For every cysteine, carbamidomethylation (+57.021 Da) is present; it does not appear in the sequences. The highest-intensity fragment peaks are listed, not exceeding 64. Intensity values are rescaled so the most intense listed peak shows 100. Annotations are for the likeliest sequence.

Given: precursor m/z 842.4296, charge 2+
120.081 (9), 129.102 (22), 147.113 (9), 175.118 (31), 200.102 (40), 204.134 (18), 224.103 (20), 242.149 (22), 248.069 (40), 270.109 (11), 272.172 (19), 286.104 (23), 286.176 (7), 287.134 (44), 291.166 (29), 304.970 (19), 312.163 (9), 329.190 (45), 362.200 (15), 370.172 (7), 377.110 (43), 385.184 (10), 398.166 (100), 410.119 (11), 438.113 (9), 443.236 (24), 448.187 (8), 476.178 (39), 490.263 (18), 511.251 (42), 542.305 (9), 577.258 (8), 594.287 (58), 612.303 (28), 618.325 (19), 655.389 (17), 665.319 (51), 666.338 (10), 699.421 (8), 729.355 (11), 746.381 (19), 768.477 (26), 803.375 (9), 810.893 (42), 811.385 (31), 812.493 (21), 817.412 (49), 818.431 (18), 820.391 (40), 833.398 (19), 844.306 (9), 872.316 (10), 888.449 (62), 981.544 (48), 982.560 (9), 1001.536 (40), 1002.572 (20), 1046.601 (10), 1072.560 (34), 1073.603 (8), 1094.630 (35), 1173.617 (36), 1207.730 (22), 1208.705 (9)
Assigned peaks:
129.102,y1-H2O
147.113,y1
200.102,int. AQ
204.134,y2
242.149,int. QL
270.109,b3
286.176,int. LTA
287.134,int. SAQ
291.166,y3
362.200,y4
370.172,a4
385.184,int. QQQ
398.166,b4
490.263,y5
511.251,b5
594.287,b6-H2O
612.303,b6
618.325,y6
665.319,b7-H2O
729.355,y7-NH3
746.381,y7
817.412,y8
888.449,y9
1001.536,y10
1072.560,y11
1173.617,y12
Best hit: (-17.03)-QSAQLTALAAQQQASGK - secure, 99%
Modified residues: cyclisation to pyroglutamate on the N-terminus | Formula: C70H118N22O26 | Theoretical neutral mass: 1682.8588 Da | Precursor mass error: -8.4 ppm | Bonds covered: 14 of 16 | Measured neutral mass: 1682.845 Da | Order taken from the database: Q1-A3

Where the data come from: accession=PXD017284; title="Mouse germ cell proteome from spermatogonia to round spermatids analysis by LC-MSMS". Sample source (organism): Mus musculus. Sample details: material: male germ cells; fraction: fraction 4. Digest: trypsin. Measured on Q Exactive HF (HCD).